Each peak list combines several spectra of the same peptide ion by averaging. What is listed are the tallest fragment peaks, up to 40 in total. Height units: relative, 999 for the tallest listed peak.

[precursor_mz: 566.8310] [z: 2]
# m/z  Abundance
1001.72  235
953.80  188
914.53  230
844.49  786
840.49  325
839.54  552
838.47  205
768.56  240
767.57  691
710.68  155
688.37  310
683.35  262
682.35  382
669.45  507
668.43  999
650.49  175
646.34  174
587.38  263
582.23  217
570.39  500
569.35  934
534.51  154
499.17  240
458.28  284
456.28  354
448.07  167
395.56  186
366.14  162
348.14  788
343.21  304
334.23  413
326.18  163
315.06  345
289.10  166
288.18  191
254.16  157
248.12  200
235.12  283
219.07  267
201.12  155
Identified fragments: 201.12 is b2-H2O+, 219.07 is b2+, 326.18 is y3-NH3+, 343.21 is y3+, 348.14 is b3-H2O+, 366.14 is b3+, 456.28 is y4+, 458.28 is y8++, 569.35 is y5+, 668.43 is y6+, 669.45 is y6+ M+1, 767.57 is y7+, 768.56 is y7+ M+1, 914.53 is y8+, 1001.72 is y9+
Best hit: MSFVVIIPAR, near certain
Molecular formula: C53H89N13O12S; Bond coverage: 7 of 9; Source protein: 3-deoxy-manno-octulosonate cytidylyltransferase (kdsB, P04951); Location: 1-10; Protein's organism: Escherichia coli

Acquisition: The biological source of the sample is Escherichia coli. Ions fragmented via HCD. Low-resolution MS/MS; allow 0.5 m/z on fragment masses.